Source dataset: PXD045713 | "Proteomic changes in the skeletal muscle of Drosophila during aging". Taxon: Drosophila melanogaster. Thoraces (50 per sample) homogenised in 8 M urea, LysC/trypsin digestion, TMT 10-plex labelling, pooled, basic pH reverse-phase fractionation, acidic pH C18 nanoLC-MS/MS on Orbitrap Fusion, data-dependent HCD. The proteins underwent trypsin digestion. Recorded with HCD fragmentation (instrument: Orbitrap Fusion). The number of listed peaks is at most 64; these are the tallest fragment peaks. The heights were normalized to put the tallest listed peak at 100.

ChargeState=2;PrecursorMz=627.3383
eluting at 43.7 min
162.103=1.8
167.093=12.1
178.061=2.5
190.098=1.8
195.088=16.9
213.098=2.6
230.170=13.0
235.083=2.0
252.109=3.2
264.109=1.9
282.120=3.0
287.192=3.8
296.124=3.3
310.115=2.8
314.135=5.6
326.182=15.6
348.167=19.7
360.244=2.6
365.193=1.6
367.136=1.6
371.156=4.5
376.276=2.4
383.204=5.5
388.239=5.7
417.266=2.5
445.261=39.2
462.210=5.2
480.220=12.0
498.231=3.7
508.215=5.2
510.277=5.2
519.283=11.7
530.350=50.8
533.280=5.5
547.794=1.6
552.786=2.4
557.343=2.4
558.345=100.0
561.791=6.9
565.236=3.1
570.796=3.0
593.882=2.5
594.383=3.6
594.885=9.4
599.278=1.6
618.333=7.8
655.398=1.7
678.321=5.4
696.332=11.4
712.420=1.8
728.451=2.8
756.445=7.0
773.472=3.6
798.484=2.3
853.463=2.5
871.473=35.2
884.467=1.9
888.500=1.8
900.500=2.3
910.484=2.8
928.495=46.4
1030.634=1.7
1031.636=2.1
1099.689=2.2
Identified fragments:
* 326.182 = y3 +HGL
* 383.204 = y4 +G
* 498.231 = y5 +D
* 599.278 = y6 +T
* 696.332 = y7 +P
* 287.192 = b1 +[+229.1629]-G
* 388.239 = b2 +T
* 445.261 = b3 +G
* 558.345 = b4 +I
* 655.398 = b5 +P
* 756.445 = b6 +T
* 871.473 = b7 +D
* 928.495 = b8 +G
* 533.280 = b9++ +H
* 561.791 = b10++ +G
* 365.193 = y4-H2O
* 480.220 = y5-H2O
* 678.321 = y7-H2O
* 853.463 = b7-H2O
* 910.484 = b8-H2O
* 552.786 = b10-H2O++
* 360.244 = a2
* 417.266 = a3
* 530.350 = a4
* 728.451 = a6
* 900.500 = a8
* 618.333 = prec-H2O++
* 167.093 = int GH-CO
* 195.088 = int GH
* 252.109 = int GHG
* 296.124 = int PTD-H2O
* 310.115 = int DGH
* 314.135 = int PTD
* 367.136 = int DGHG
* 371.156 = int PTDG
* 508.215 = int PTDGH
* 565.236 = int PTDGHG
* 230.170 = intact tag
Candidates:
- [+229.1629]-GTGIPTDGHGL	99%
Modifications: a TMT 6/10/11-plex tag on the N-terminus | Calculated mass: 1252.6615 Da | Bonds covered: 10 of 10 | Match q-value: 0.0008 | Protein: RE39339p (Pdpr, Q8MQN6) | Precursor neutral mass: 1252.662 Da | Residues whose order the peaks leave open: none